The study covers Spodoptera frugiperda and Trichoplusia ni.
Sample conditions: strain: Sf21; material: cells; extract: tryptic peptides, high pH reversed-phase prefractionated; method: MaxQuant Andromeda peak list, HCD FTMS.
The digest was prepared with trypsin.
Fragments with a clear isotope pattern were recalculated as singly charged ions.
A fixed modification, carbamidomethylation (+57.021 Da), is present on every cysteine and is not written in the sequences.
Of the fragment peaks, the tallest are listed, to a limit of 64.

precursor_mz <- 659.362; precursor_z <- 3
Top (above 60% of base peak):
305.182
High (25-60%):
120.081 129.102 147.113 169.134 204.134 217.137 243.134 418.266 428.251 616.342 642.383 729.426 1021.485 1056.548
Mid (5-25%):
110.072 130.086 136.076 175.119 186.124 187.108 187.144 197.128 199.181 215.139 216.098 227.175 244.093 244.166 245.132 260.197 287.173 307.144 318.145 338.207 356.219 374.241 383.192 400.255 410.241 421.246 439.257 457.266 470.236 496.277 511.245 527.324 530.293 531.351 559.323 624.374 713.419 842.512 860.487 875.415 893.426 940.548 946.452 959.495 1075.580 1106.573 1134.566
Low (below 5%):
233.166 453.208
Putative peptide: VGHLHDFSAGLIIGGQNLK
Certainty: 0.99
PTMs: none; Formula: C89H142N26O25; Calculated monoisotopic mass: 1975.0639 Da; Intensity explained: 31%; Bonds covered: 9 of 18; Measured neutral mass: 1975.064 Da; Order not shown by the fragments: V1-S8, A9-G10, G15-Q16
Ions assigned:
immonium H 110.072
immonium F 120.081
a2 129.102
y1-NH3 130.086
y1 147.113
internal SAG 216.098
y2 260.197
y3 374.241
b10(2+) 511.245
y5 559.323
y6 616.342
y7 729.426
y8 842.512
b8-H2O 875.415
b8 893.426
b9-H2O 946.452
b10 1021.485
a11 1106.573
b11 1134.566